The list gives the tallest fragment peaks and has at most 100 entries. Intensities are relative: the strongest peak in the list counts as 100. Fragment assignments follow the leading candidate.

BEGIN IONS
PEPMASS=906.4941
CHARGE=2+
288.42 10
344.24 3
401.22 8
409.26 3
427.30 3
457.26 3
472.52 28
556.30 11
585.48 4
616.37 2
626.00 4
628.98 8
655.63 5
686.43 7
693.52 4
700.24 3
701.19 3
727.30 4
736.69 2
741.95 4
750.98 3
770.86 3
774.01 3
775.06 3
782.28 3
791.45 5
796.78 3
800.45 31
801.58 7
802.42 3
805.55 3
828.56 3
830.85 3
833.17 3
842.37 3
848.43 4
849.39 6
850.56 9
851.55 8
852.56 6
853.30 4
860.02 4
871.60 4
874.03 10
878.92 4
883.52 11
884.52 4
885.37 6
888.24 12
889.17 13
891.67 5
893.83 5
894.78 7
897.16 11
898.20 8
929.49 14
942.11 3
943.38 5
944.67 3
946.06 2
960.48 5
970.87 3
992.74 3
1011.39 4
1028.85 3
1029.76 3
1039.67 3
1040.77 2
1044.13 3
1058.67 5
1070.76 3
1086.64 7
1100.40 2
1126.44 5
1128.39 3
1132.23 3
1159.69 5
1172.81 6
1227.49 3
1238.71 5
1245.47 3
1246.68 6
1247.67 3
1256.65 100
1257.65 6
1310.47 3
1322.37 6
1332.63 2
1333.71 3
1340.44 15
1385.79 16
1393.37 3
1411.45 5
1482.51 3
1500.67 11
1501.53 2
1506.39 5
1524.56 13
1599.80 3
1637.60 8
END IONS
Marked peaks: 288.42 y2, 401.22 y3, 409.26 b4-H2O, 427.30 b4, 472.52 y4, 556.30 b5, 585.48 y5, 628.98 y11 2+, 686.43 y6, 800.45 y14 2+, 883.52 b8, 884.52 b8 isotope, 929.49 y8, 1011.39 b9, 1058.67 y9, 1126.44 b10, 1159.69 y10, 1227.49 b11, 1238.71 y11-H2O, 1256.65 y11, 1257.65 y11 isotope, 1340.44 b12, 1385.79 y12, 1500.67 y13, 1501.53 y13 isotope, 1524.56 b14, 1599.80 y14, 1637.60 b15
Top hit: VLVDEPTEQDTIAILR, probability 99%
Theoretical neutral mass: 1810.9676 Da
Precursor error: +3.3 ppm
Backbone bonds with an ion: 14 of 15
Observed mass: 1810.974 Da
Stretches of unproven order: V1-L2

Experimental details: Species listed for the study: Bathymodiolus thermophilus and Bathymodiolus azoricus. Protein digestion was performed with trypsin. Fragment m/z values are accurate only to about 0.5.